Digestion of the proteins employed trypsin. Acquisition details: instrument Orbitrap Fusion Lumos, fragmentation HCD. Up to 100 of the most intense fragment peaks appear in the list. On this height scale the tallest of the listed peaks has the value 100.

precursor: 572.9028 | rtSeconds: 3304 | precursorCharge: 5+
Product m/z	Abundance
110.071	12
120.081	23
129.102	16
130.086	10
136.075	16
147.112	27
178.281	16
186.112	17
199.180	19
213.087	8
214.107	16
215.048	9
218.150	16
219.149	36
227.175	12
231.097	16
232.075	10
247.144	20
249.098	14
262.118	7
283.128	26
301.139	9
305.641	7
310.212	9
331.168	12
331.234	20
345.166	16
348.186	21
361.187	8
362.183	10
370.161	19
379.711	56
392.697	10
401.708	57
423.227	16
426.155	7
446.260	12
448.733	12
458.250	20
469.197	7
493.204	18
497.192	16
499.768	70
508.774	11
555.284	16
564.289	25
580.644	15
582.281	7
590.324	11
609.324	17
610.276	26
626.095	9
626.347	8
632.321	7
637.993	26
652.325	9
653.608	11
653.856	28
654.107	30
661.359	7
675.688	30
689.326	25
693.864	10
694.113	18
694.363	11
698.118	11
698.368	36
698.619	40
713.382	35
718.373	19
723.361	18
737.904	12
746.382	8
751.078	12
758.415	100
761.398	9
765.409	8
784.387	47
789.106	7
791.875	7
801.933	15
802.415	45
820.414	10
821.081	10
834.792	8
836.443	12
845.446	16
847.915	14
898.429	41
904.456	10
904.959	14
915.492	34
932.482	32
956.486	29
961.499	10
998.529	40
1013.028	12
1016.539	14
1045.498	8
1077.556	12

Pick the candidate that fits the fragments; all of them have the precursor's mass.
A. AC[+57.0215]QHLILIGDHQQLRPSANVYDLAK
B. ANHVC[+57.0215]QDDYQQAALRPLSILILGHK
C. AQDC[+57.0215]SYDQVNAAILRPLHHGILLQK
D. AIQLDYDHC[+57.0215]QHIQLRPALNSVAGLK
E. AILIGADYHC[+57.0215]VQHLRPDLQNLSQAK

Choice A, AC[+57.0215]QHLILIGDHQQLRPSANVYDLAK.

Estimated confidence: 99%
Interpreted peaks: 147.112 y1 +K | 218.150 y2 +A | 331.234 y3 +L | 446.260 y4 +D | 609.324 y5 +Y | 1077.556 y10 | 737.904 y13^2+ +QLR | 801.933 y14^2+ +Q | 580.644 y15^3+ +H | 956.486 y17^2+ +GD | 637.993 y17^3+ | 1013.028 y18^2+ +I | 675.688 y18^3+ | 713.382 y19^3+ +L | 751.078 y20^3+ +I | 232.075 b2 +AC[+57.0215] | 497.192 b4 +QH | 249.098 b4^2+ | 610.276 b5 +L | 305.641 b5^2+ | 723.361 b6 +I | 362.183 b6^2+ | 836.443 b7 +L | 718.373 b19^3+ | 129.102 y1-H2O | 130.086 y1-NH3 | 932.482 b16-NH3^2+ | 469.197 a4 | 582.281 a5 | 426.155 C[+57.0215]QH internal | 110.071 Imm-H | 136.075 Imm-Y